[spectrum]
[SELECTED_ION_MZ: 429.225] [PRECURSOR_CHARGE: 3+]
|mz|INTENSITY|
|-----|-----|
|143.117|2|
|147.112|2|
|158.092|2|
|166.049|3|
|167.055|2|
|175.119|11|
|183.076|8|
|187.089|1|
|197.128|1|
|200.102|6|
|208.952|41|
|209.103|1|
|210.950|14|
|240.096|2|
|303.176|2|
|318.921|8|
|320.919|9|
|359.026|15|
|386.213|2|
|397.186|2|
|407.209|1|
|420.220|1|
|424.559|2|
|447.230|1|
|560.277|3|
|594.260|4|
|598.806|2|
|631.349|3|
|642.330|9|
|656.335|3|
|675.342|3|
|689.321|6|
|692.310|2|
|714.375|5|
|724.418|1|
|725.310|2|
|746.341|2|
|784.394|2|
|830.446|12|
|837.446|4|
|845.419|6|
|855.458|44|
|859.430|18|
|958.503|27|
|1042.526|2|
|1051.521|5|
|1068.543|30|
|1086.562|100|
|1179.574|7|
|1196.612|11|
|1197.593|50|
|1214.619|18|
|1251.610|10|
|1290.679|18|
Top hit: AQQLREEQQR
ID confidence: 99%
Cleavages seen: 8 of 9
Taxon: Homo sapiens
Order not fixed by the main ion series: E7-Q8
Annotation: y(1) (175.119), y(2) (303.176), y(4) (560.277), y(5) (689.321), y(6) (845.419), y(7) (958.503), y(8) (1086.562), y(9) (1214.619), b(2) (200.102), y(1)-NH3 (158.092), y(8)-H2O (1068.543), y(9)-H2O (1196.612), y(9)-NH3 (1197.593), y(9)-H2O++ (598.806), b(2)-NH3 (183.076)

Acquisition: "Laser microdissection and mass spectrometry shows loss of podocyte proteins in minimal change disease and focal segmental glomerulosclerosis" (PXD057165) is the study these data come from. Taxonomy: Homo sapiens. Observational proteomic study comparing podocyte proteins in laser-microdissected glomeruli from kidney biopsies of adults with minimal change disease and primary focal segmental glomerulosclerosis against membranous nephropathy (proteinuric control) and time-zero kidney transplant biopsies (nonproteinuric control). Each case was processed and analysed separately by label-free LC-MS/MS. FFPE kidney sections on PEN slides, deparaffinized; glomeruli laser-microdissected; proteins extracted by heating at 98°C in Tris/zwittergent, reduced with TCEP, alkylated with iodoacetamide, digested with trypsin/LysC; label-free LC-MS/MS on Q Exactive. Sample conditions: material: kidney glomeruli (laser-microdissected, FFPE biopsy); clinical group: membranous nephropathy. Protein cleavage by trypsin. Mass spectrometer used: Q Exactive.